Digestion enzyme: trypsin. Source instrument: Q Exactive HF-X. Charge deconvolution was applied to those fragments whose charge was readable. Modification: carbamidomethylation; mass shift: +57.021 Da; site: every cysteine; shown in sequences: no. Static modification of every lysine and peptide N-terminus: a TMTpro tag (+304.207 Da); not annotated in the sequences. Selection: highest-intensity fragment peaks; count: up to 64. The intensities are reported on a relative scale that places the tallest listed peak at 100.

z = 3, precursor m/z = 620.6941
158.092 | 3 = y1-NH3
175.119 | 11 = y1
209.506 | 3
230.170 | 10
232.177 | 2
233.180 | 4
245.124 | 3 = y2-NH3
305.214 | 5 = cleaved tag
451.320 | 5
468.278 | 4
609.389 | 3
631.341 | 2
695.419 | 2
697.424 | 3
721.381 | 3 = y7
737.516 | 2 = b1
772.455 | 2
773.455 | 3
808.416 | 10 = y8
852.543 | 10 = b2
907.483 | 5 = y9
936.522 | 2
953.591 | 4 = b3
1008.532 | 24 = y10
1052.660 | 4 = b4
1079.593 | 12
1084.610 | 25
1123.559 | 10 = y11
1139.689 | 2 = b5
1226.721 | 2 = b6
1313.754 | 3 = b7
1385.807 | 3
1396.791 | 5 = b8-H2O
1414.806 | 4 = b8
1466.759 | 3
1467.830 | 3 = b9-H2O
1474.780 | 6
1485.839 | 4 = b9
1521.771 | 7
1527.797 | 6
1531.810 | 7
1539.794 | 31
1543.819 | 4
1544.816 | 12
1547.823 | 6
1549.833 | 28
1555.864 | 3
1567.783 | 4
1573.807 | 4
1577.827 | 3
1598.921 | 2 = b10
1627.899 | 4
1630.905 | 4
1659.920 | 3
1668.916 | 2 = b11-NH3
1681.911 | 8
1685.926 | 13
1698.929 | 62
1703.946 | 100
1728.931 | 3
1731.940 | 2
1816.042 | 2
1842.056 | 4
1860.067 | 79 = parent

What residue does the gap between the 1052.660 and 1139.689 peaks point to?
Here the gap is 87.029, a match for serine (S) with its residue mass of 87.032.

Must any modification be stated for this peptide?
The answer is no.

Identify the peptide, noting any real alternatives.
KDTVSSSTALSR [very strong]

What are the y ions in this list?
y1, y7, y8, y9, y10 and y11.